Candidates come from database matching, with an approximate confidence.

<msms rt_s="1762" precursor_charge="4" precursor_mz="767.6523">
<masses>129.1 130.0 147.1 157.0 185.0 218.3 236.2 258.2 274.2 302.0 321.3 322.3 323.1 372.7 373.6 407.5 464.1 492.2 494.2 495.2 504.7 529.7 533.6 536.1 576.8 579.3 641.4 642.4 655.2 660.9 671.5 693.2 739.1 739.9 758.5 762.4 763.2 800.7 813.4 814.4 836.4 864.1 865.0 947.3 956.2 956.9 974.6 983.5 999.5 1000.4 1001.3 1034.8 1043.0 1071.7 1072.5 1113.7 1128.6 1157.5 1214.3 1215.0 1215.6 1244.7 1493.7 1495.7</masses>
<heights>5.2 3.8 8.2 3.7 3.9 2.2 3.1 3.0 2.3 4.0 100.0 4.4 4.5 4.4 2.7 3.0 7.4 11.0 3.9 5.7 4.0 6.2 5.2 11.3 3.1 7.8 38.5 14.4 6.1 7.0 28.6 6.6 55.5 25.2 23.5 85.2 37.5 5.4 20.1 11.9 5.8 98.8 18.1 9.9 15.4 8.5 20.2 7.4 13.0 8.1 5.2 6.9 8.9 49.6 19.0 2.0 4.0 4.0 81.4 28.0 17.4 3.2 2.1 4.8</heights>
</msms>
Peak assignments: 147.1 -> y1 +K, 641.4 -> y5, 321.3 -> y5²⁺, 813.4 -> y7 +GD, 407.5 -> y7²⁺, 983.5 -> y9 +GL, 492.2 -> y9²⁺, 536.1 -> y10²⁺ +S, 1157.5 -> y11 +S, 579.3 -> y11²⁺, 1244.7 -> y12 +S, 671.5 -> y13²⁺ +P, 956.9 -> y19²⁺, 529.7 -> b9²⁺, 864.1 -> b16²⁺, 956.2 -> b18²⁺ +PS, 999.5 -> b19²⁺ +S, 1043.0 -> b20²⁺ +S, 1071.7 -> b21²⁺ +G, 1214.3 -> b24²⁺ +LGD, 974.6 -> b28³⁺, 129.1 -> y1-H2O, 258.2 -> y2-NH3, 762.4 -> b14-H2O²⁺ or b14-NH3²⁺, 814.4 -> y7+i
Best hit: TLRQQTSSRPQASVGEPSSSGLGDPRLQK
Match confidence: 0.99
Mods: none | Chemical formula: C126H215N43O46 | Calculated mass: 3066.5806 Da | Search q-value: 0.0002 | Protein's organism: Mus musculus | Neutral mass: 3066.580 Da

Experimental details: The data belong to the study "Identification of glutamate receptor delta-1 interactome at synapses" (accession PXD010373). Organism of origin: Mus musculus. Experimental condition: strain: Swiss; material: brain synaptic membrane fraction; time: postnatal day 15; extract: immunoprecipitation, on-bead tryptic digest. Digestion of the proteins employed trypsin. Spectra were recorded on Orbitrap Fusion Lumos using HCD fragmentation. The fragment scans are low resolution (about ±0.5 m/z).